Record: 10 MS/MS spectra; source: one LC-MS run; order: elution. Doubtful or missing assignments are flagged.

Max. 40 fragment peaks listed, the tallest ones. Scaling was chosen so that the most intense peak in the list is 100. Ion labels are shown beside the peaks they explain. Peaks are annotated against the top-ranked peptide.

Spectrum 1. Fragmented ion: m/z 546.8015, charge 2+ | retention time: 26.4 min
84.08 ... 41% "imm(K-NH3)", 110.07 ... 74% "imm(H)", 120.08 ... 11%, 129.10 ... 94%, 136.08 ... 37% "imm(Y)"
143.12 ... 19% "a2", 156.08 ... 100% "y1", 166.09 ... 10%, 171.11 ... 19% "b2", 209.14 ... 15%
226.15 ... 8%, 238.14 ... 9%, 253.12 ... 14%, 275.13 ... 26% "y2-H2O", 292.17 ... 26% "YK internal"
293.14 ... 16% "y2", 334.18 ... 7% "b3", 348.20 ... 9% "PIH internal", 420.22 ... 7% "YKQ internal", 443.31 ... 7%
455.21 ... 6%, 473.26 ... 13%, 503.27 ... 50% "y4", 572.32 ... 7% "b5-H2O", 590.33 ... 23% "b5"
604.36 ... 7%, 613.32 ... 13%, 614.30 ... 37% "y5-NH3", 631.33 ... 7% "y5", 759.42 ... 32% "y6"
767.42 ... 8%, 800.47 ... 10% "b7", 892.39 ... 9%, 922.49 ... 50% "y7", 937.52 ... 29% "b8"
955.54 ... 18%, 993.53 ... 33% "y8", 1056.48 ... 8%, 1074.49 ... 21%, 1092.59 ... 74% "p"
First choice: VAYKQPIHH
Certainty: very high

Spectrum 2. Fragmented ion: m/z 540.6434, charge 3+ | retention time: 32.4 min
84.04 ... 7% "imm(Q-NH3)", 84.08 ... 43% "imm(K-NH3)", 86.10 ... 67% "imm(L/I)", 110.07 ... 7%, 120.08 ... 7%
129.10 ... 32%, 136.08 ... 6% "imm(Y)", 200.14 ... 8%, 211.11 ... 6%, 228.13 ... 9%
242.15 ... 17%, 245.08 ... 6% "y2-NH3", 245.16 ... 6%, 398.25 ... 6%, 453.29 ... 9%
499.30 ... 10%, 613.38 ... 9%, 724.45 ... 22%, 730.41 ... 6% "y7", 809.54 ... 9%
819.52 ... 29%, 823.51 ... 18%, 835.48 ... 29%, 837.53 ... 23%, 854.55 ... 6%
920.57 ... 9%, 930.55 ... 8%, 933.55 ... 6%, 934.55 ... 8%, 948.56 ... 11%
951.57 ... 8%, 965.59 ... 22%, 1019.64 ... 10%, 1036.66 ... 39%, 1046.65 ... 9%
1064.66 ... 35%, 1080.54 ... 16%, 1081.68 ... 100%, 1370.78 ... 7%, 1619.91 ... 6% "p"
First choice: KDKYKNIGAKLVQD
Certainty: low

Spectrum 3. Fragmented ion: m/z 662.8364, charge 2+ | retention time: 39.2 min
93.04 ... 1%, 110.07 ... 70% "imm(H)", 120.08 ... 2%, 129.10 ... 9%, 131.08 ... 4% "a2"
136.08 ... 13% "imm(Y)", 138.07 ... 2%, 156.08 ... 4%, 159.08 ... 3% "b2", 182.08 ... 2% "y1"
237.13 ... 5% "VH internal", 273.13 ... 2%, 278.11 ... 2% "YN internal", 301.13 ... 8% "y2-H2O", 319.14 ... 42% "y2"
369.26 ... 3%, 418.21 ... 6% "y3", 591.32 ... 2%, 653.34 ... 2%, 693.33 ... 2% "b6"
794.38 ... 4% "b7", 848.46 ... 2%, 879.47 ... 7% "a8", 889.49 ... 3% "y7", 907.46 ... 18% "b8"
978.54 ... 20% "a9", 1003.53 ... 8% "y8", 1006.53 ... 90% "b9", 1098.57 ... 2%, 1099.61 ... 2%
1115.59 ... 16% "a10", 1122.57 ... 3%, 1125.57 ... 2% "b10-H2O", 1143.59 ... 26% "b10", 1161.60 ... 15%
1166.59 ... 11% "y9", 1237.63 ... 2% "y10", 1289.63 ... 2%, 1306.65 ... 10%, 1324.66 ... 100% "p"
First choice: SAYNTRTIVHY
Certainty: very high

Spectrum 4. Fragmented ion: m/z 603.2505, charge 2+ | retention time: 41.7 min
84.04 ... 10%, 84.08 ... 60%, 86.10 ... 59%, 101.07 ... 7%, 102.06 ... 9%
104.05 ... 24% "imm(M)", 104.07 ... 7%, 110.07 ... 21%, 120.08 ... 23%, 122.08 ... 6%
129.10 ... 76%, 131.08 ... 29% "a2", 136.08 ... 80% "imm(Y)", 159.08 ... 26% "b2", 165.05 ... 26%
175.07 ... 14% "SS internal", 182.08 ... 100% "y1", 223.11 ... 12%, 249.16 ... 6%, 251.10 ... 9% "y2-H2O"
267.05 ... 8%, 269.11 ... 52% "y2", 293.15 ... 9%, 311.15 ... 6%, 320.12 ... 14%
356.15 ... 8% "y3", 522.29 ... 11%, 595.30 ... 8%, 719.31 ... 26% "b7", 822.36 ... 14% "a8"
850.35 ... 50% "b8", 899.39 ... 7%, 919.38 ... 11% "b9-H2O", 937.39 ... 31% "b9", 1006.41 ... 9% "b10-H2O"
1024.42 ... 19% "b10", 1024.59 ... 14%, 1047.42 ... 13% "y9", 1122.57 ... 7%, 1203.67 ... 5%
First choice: SAADRSMMSSY
Certainty: very high

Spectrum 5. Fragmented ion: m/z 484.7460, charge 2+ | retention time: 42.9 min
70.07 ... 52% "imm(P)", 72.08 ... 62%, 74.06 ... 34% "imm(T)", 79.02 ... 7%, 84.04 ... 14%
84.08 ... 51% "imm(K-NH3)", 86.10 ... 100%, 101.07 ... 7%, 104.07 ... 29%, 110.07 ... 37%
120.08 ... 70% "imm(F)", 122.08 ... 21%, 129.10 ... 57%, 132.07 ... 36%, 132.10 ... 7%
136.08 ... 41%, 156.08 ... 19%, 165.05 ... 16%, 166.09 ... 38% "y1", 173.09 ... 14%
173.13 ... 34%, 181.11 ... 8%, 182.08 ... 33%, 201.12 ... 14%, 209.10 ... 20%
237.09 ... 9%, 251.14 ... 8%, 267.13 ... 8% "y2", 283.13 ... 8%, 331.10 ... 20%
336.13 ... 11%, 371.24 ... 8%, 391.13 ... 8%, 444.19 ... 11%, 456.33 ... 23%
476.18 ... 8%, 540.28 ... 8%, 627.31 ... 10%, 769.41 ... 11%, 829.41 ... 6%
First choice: KAFNGPSTF
Certainty: high

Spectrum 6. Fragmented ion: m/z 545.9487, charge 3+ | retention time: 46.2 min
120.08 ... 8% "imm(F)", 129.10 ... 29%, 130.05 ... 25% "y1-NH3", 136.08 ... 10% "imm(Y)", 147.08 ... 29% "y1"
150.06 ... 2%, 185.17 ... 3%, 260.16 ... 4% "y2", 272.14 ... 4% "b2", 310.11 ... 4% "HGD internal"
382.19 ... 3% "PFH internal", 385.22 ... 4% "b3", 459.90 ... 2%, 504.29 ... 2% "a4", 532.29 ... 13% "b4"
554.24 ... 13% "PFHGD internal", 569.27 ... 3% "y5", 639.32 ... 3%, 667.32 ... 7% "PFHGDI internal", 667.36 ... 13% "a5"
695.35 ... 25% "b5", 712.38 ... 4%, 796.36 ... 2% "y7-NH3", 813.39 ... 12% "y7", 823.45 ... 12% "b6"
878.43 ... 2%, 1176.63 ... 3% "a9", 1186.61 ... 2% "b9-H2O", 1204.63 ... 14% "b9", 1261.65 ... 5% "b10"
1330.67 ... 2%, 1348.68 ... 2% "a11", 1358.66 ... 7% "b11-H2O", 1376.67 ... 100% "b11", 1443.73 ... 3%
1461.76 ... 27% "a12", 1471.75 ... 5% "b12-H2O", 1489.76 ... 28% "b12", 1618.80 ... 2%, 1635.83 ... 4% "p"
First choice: RDIFYKPFHGDIQ
Certainty: very high

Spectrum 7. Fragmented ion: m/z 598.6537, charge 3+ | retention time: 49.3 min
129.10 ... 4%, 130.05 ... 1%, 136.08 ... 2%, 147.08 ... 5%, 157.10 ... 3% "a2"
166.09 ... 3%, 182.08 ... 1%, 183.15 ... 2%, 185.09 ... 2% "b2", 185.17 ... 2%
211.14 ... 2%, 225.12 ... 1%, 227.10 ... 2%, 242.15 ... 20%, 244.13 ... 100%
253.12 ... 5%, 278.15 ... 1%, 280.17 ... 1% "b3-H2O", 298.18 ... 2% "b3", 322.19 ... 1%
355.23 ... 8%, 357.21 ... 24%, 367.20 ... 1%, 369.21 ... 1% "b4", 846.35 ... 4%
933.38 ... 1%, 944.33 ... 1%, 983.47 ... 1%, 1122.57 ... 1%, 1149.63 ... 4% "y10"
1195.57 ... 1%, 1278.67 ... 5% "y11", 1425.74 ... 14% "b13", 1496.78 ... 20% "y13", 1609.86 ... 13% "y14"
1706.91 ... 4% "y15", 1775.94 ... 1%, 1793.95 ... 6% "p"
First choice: SPLAFEHVMTRGVRPP
Certainty: high

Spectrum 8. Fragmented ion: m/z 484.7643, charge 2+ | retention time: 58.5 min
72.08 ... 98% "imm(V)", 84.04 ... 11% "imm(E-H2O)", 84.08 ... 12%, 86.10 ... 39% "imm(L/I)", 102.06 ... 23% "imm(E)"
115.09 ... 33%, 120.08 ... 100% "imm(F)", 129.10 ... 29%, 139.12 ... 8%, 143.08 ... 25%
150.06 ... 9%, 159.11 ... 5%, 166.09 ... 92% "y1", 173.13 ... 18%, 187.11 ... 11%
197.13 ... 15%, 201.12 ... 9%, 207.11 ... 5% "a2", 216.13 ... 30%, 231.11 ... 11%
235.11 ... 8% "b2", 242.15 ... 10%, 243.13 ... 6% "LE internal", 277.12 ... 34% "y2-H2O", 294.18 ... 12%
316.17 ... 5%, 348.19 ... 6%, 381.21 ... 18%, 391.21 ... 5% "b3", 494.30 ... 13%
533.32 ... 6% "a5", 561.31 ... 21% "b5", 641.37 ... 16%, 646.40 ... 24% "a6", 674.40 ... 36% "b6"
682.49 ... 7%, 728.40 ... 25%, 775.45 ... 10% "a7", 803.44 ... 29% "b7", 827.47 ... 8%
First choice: FSRVALEF
Certainty: very high
Further peaks fit a co-eluting peptide: AAVSFISKF, 2+, precursor 485.27. Ions: b2 143.08, b3 242.15, y2 294.18, y3 381.21, y4 494.30, y5 641.37, y6 728.40, y7 827.47

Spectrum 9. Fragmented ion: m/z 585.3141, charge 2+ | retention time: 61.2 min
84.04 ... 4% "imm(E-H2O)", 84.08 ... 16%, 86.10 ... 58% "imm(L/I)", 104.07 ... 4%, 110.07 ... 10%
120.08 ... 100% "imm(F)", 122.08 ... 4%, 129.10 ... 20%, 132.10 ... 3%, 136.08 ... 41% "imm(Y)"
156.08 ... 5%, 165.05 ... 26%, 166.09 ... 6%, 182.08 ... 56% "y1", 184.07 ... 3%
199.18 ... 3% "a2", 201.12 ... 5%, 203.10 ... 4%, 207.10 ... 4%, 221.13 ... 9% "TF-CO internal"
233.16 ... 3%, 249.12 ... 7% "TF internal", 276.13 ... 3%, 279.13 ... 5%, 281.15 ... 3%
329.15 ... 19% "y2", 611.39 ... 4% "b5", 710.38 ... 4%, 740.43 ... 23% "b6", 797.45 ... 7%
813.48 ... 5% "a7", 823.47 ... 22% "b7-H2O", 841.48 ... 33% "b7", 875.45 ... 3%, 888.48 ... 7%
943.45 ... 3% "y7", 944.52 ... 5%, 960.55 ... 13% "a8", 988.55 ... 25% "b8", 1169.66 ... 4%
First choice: ILRDIETFY
Certainty: very high

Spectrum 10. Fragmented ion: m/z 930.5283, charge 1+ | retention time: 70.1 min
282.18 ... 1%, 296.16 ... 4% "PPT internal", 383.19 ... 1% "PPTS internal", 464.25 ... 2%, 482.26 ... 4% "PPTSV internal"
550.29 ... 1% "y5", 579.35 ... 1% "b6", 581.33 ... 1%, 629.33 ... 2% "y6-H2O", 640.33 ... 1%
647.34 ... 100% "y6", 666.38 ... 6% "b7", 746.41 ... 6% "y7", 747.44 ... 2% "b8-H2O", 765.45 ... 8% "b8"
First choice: LAVPPTSVF
Certainty: very high

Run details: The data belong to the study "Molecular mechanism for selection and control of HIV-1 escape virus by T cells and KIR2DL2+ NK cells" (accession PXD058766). The study's record names Homo sapiens and Human immunodeficiency virus 1. The study examines how HLA-C*12:02-restricted CD8+ T cells select an HIV-1 Pol escape mutant (PolV472A) and how KIR2DL2+ NK cells recognise cells infected with it. HLA class I immunopeptidomes were profiled from CD4.221-C*12:02 cells infected with wild-type NL4-3 or the PolV472A mutant virus, each sample split into odd and even HPLC fraction pools. HLA class I-peptide complexes immunoprecipitated with W6/32 from infected cells, acid-eluted, RP-HPLC pre-fractionated into odd/even pools; nanoLC C18 60 min gradient, Q Exactive HF-X DDA, HCD. Recorded for this sample: strain: CD4.221-C*12:02; material: B lymphoblastoid cells; treatment: HIV-1 NL4-3 PolV472A infection; genotype: virus Pol V472A mutant; time: 3 days post infection; extract: HLA class I peptides (W6/32 immunoprecipitation); fraction: odd fraction pool. Enzyme field: none; sample not digested.